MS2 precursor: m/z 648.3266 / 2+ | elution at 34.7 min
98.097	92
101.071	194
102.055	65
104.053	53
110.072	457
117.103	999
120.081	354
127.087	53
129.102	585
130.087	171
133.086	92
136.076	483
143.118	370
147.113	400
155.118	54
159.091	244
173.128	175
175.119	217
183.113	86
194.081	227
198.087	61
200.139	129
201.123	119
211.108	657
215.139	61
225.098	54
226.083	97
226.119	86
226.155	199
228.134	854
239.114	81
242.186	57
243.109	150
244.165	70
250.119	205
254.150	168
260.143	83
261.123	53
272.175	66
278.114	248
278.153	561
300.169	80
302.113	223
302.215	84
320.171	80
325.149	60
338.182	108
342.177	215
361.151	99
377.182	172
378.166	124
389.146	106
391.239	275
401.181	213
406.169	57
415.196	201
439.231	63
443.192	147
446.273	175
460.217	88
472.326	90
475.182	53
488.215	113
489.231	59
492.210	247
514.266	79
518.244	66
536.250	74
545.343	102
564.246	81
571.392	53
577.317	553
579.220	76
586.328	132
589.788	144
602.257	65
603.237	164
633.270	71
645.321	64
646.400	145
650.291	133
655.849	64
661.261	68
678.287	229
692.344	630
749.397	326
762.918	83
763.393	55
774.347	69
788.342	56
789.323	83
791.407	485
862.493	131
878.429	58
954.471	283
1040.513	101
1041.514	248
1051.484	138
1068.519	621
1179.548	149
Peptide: VQNYVDWIMK
Posterior probability: 0.99
Modifications: none | Chemical formula: C60H90N14O16S | Calculated monoisotopic mass: 1294.6380 Da | Backbone bonds with an ion: 8 of 9 | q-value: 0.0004 | Neutral mass: 1294.639 Da | Order not shown by the fragments: V1-Q2
Identified fragments: 228.134 -> b2, 211.108 -> b2-NH3, 692.344 -> y5, 1068.519 -> y8, 129.102 -> y1-H2O, 278.153 -> y2, 577.317 -> y4, 791.407 -> y6, 136.076 -> imm Y, 147.113 -> y1, 954.471 -> y7, 391.239 -> y3, 492.210 -> int NYVD, 159.091 -> imm W, 342.177 -> b3, 401.181 -> int VDW, 415.196 -> int DWI, 101.071 -> imm Q, 377.182 -> int NYV, 130.087 -> y1-NH3, 1179.548 -> y9-NH3, 589.788 -> y9-H2O++, 1051.484 -> y8-NH3, 200.139 -> a2, 378.166 -> int YVD, 488.215 -> b4-NH3, 260.143 -> y2-H2O, 564.246 -> int YVDW, 514.266 -> int VDWI, 325.149 -> b3-NH3, 406.169 -> int QNY, 104.053 -> imm M

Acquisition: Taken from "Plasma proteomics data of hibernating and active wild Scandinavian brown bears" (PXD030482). The analysed material came from Ursus arctos arctos. Recorded for this sample: material: blood plasma (EDTA); extract: 50K MWCO filter permeate. Digestion enzyme: trypsin. How were the spectra acquired? On Q Exactive HF, using HCD.